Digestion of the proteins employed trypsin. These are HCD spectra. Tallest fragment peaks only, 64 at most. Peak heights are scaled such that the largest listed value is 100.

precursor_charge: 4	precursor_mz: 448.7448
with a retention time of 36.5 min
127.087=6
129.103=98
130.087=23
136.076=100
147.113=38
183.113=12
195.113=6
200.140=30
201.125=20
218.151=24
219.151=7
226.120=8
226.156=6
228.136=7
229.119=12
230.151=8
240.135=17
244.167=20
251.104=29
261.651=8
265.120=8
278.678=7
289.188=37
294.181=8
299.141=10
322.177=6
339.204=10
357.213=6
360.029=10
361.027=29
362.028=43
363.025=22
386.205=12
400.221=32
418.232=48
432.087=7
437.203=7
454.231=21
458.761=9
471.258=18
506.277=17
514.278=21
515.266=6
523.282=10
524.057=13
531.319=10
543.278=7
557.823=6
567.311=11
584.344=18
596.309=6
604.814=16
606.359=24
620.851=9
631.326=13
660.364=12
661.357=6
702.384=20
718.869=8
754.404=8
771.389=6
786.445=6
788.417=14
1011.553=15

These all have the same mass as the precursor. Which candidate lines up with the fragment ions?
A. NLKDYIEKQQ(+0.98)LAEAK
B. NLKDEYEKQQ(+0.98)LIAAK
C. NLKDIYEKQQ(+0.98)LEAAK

Answer: C, NLKDIYEKQQ(+0.98)LEAAK. Number of matched b and y ions: 13 for A, 7 for B and 16 for C.

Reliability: highly likely, 90%
Competing matches: NLKDIYEKQ(+0.98)QLEAAK [less likely, 10%]
What each peak is (best match): 147.113 = y1, 218.151 = y2, 289.188 = y3, 418.232 = y4, 531.319 = y5, 660.364 = y6, 788.417 = y7, 458.761 = y8²⁺, 523.282 = y9²⁺, 604.814 = y10²⁺, 661.357 = y11²⁺, 718.869 = y12²⁺, 228.136 = b2, 471.258 = b4, 584.344 = b5, 631.326 = b10²⁺, 129.103 = y1-H2O, 130.087 = y1-NH3, 201.125 = y2-NH3, 400.221 = y4-H2O, 771.389 = y7-NH3, 339.204 = b3-NH3, 454.231 = b4-NH3, 567.311 = b5-NH3, 200.140 = a2, 229.119 = DI internal, 357.213 = LKD internal, 386.205 = EKQ internal, 136.076 = Imm-Y